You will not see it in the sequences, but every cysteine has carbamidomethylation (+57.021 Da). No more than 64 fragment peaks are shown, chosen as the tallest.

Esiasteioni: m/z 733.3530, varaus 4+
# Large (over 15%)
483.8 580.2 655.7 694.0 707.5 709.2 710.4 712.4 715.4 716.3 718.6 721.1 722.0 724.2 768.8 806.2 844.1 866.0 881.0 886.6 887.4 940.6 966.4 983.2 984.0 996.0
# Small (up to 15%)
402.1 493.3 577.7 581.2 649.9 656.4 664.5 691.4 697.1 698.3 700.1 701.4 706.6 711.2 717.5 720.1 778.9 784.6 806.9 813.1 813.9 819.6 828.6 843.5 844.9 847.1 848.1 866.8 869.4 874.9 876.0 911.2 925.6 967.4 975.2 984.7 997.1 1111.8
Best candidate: CLQILAAGLFLPGSVGITDPCESGNFR plus a potassium ion in place of a proton (+37.956 Da), site not determined
Confidence: 0.40
Neutral mass: 2929.383 Da
Assignments:
- 402.1: b3
- 483.8: y8²⁺
- 493.3: y4
- 580.2: y5
- 581.2: y5 13C
- 709.2: y6
- 710.4: y6 13C
- 866.0: y16²⁺
- 869.4: y7
- 940.6: b9
- 966.4: y8
- 967.4: y8 13C
- 983.2: b19²⁺
- 996.0: y18²⁺
- 1111.8: b21²⁺

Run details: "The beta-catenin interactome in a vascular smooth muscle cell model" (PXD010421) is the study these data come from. Sample origin: Rattus norvegicus. Conditions of this sample: strain: A10 (ATCC CRL-1476); material: aortic vascular smooth muscle cells; medium: high glucose DMEM with 10% fetal bovine serum; treatment: rabbit serum control pull-down; extract: immunoprecipitate eluate. The proteins underwent trypsin digestion. Tandem mass spectra were obtained on LTQ Orbitrap Elite by means of CID fragmentation. Fragment m/z values are accurate only to about 0.5.